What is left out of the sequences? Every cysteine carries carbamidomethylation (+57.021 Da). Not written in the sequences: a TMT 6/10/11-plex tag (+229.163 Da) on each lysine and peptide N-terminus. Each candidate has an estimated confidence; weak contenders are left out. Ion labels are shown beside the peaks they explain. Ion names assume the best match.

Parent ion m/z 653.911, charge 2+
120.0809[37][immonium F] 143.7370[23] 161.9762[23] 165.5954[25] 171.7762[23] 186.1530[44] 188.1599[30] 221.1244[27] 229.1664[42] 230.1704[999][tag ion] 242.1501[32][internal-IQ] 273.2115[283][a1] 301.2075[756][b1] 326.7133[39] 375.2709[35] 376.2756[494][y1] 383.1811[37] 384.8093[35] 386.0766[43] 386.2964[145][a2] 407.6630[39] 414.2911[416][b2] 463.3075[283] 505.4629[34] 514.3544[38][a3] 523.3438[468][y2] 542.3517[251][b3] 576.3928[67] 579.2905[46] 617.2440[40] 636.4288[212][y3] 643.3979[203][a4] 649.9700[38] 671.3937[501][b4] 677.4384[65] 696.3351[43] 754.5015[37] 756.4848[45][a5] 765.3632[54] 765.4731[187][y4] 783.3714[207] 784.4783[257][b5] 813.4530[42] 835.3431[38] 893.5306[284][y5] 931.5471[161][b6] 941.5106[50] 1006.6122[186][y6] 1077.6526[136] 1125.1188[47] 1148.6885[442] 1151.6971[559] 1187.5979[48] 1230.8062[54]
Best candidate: AIQELFK, probability 0.99
Modifications: only the fixed ones
Neutral mass: 1305.807 Da
Cleavage: one end was not made by the enzyme

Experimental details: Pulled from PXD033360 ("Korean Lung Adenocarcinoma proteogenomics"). The sample material stems from Homo sapiens. Cryo-pulverized tissue lysed in 8 M urea, reduced, alkylated, LysC/trypsin digested, TMT 10-plex labelled, high-pH reversed-phase fractionated (24 fractions), nanoLC C18 50 cm, 180 min gradient, Q Exactive DDA HCD. Experimental condition: material: lung tissue; clinical group: never-smoker lung adenocarcinoma without EGFR or ALK alteration; extract: tryptic peptides, high-pH reversed-phase fraction, global proteome; fraction: 12. Proteins were cut into peptides with trypsin. Setup: Q Exactive, HCD.